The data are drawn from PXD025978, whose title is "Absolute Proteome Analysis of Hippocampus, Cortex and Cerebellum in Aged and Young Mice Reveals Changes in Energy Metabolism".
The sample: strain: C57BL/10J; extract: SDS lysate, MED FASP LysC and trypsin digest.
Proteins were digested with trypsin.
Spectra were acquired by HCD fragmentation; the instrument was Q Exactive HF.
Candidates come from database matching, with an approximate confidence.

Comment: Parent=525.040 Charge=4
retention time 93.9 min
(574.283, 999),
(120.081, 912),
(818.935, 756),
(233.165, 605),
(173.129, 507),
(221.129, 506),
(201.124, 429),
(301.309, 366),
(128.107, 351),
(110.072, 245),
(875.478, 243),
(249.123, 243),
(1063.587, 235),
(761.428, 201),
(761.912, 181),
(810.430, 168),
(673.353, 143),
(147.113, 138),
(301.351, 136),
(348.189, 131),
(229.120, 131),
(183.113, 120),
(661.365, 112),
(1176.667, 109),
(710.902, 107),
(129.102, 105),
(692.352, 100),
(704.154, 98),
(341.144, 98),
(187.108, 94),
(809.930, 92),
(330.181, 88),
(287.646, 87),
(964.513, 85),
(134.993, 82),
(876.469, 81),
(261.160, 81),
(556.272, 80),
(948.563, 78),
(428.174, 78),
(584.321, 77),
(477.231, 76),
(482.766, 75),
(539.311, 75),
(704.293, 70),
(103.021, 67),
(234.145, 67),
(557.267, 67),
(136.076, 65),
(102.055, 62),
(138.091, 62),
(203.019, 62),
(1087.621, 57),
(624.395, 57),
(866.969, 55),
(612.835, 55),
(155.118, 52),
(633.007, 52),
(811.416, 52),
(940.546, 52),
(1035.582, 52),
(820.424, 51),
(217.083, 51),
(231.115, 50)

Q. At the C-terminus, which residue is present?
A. Lysine, i.e. K.

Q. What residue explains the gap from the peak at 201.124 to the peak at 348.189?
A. Peak-to-peak difference 147.065; matches phenylalanine (F), residue mass 147.068.

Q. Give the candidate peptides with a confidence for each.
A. VTFIDTVLRIEHVPENSK, 99%

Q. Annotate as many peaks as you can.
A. 574.28 y5, 120.08 imm(F), 818.94 y14(2+), 233.17 internal FI-CO, 173.13 a2, 221.13 internal TF-CO, 201.12 b2, 110.07 imm(H), 875.48 b15(2+), 249.12 internal TF, 761.43 y13(2+), 810.43 y14-NH3(2+), 673.35 y6, 147.11 y1, 348.19 b3, 229.12 internal ID, 183.11 b2-H2O, 661.37 y11(2+), 710.90 y12(2+), 129.10 y1-H2O, 341.14 internal PEN, 809.93 y14-H2O(2+), 330.18 b3-H2O, 287.65 y5(2+), 261.16 internal FI, 556.27 y5-H2O, 477.23 y4, 234.15 y2, 102.06 imm(E), 866.97 b15-NH3(2+), 633.01 y16(3+), 217.08 internal DT, 231.12 internal TF-H2O

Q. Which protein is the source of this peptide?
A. Autophagy-related protein 2 homolog B (Atg2b, Q80XK6), residues 166 to 183.

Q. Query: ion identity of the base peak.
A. mz=574.283; ion=y5; description=the last 5 residues (PENSK), charge 1+

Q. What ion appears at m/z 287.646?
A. m/z 287.646 is due to y5(2+), that is, the last 5 residues (PENSK), charge 2+.

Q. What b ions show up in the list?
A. b2, b3 and b15.